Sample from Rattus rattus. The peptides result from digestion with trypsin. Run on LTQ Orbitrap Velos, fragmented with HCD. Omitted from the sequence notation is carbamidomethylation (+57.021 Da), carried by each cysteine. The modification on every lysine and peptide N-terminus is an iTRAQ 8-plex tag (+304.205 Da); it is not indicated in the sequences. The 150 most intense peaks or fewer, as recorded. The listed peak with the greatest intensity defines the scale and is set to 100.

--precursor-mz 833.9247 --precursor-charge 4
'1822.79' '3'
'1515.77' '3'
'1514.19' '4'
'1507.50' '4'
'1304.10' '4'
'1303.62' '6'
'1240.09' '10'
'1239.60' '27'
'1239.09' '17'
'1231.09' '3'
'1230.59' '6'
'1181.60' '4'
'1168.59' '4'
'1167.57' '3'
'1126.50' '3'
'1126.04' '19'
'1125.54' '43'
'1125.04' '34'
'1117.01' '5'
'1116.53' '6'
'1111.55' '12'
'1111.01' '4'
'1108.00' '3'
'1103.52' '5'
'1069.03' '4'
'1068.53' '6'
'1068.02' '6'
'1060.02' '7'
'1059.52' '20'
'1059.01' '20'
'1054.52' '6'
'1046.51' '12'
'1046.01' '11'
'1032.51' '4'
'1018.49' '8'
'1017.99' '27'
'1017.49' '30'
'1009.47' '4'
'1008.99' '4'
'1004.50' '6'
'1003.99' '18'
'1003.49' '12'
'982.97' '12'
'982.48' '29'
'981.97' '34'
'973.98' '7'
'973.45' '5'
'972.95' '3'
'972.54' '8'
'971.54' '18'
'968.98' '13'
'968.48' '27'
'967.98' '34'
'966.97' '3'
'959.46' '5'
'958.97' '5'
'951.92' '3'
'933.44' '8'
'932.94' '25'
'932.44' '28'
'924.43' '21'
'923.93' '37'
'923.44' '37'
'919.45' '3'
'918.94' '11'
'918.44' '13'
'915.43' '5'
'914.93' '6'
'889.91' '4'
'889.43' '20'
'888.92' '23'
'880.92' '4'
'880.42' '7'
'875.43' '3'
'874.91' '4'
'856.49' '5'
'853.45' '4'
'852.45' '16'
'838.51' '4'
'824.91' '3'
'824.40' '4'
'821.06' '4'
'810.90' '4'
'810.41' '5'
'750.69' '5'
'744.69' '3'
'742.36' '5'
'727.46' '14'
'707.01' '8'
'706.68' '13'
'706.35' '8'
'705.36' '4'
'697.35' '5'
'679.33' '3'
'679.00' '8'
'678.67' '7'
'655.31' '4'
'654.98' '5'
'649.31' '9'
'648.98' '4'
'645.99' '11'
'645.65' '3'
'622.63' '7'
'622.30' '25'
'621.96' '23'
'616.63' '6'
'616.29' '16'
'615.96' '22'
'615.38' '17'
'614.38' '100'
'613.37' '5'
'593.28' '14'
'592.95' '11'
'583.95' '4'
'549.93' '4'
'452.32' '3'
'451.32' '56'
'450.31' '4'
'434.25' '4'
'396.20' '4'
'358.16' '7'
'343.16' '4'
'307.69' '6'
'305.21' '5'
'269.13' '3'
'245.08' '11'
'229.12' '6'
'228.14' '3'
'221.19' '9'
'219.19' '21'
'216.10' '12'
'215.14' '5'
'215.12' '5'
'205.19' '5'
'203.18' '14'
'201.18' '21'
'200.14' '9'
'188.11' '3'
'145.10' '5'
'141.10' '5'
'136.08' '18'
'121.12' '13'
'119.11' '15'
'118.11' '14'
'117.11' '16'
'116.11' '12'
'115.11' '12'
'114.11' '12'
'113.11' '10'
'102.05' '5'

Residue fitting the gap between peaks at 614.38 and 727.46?
Spacing 113.08 -> leucine or isoleucine (L/I), residue mass 113.08.

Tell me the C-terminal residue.
Lysine (K)

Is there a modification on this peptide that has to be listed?
No, nothing to report.

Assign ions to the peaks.
y1 (451.32) | y2 (614.38) | y2++ (307.69) | y3 (727.46) | y4 (856.49) | y5 (971.54) | y15++ (1032.51) | b1 (434.25) | b4 (852.45) | b10++ (824.40) | b10+++ (549.93) | b11++ (888.92) | b11+++ (592.95) | b12++ (932.44) | b12+++ (621.96) | b13++ (981.97) | b13+++ (654.98) | b14++ (1017.49) | b14+++ (678.67) | b15++ (1068.02) | b16++ (1125.04) | b17++ (1181.60) | b18++ (1239.09) | b19++ (1303.62) | y4-H2O (838.51) | b9-NH3++ (742.36) | b11-NH3++ (880.42) | b12-H2O++ (923.44) | b13-H2O++ (972.95) | b13-NH3++ (973.45) | b14-NH3++ (1008.99) | b15-H2O++ (1059.01) | b16-NH3++ (1116.53) | b18-NH3++ (1230.59) | p+++ (1111.55) | NI-CO internal (200.14) | TN internal (216.10) | NI internal (228.14) | ID internal (229.12) | DE internal (245.08) | NID internal (343.16) | IDE internal (358.16) | imm E (102.05) | imm Y (136.08) | intact tag (305.21) | tag reporter (113.11) | tag reporter (114.11) | tag reporter (115.11) | tag reporter (116.11) | tag reporter (117.11) | tag reporter (118.11) | tag reporter (119.11) | tag reporter (121.12) | y1 isotope (452.32) | b11+++ isotope (593.28) | y2 isotope (615.38) | b12+++ isotope (622.30) | b12+++ 2nd isotope (622.63) | b13+++ isotope (655.31) | b14+++ isotope (679.00) | b14+++ 2nd isotope (679.33) | b10++ isotope (824.91) | b4 isotope (853.45) | b11-NH3++ isotope (880.92) | b11++ isotope (889.43) | b11++ 2nd isotope (889.91) | b12-H2O++ isotope (923.93) | b12-H2O++ 2nd isotope (924.43) | b12++ isotope (932.94) | b12++ 2nd isotope (933.44) | y5 isotope (972.54) | b13++ isotope (982.48) | b13++ 2nd isotope (982.97) | b14++ isotope (1017.99) | b14++ 2nd isotope (1018.49) | b15-H2O++ isotope (1059.52) | b15-H2O++ 2nd isotope (1060.02) | b15++ isotope (1068.53) | b15++ 2nd isotope (1069.03) | b16++ isotope (1125.54) | b16++ 2nd isotope (1126.04) | b18-NH3++ isotope (1231.09) | b18++ isotope (1239.60) | b18++ 2nd isotope (1240.09)

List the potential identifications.
* ERFDRFNACFESVATNIDEIYK: 99%

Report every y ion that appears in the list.
y1, y2, y3, y4, y5 and y15.